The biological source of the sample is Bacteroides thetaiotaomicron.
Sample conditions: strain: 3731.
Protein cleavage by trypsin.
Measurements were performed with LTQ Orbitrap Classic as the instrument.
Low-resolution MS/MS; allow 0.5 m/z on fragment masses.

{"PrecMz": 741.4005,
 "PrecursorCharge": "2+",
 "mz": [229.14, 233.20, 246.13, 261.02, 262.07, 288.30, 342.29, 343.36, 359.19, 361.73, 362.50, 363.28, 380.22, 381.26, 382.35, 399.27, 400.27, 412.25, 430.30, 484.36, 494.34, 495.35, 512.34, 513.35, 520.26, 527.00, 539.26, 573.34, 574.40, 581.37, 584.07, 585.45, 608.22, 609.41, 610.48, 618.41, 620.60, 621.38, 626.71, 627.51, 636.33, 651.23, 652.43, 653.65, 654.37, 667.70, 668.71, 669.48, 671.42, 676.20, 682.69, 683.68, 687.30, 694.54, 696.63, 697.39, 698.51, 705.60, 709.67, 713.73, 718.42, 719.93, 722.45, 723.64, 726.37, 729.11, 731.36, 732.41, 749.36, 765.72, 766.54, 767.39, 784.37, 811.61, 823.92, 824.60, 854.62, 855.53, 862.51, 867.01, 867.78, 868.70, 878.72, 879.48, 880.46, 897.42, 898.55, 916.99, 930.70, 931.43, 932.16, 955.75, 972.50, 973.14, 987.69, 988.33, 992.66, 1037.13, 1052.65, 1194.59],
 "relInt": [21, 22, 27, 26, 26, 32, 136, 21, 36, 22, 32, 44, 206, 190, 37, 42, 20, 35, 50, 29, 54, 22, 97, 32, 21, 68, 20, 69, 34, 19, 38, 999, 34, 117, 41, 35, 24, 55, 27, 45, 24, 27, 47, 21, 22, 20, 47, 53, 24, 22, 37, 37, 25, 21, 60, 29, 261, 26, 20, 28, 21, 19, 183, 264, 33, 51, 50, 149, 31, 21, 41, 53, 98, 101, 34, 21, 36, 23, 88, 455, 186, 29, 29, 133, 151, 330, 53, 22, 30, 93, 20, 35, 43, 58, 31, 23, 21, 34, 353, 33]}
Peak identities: 229.14 [b2], 399.27 [y3-H2O], 412.25 [b4-H2O], 430.30 [b4], 585.45 [y5], 654.37 [b7-NH3], 671.42 [b7], 698.51 [y6], 732.41 [precursor-H2O^2], 767.39 [b8-NH3], 784.37 [b8], 811.61 [y7], 879.48 [b9-H2O], 880.46 [b9-NH3], 897.42 [b9], 1052.65 [y10], 1194.59 [b12]
Top candidate: LDSNPGSLIPAELR
Estimated confidence: confident
Error: -1.4 ppm
Measured neutral mass: 1480.786 Da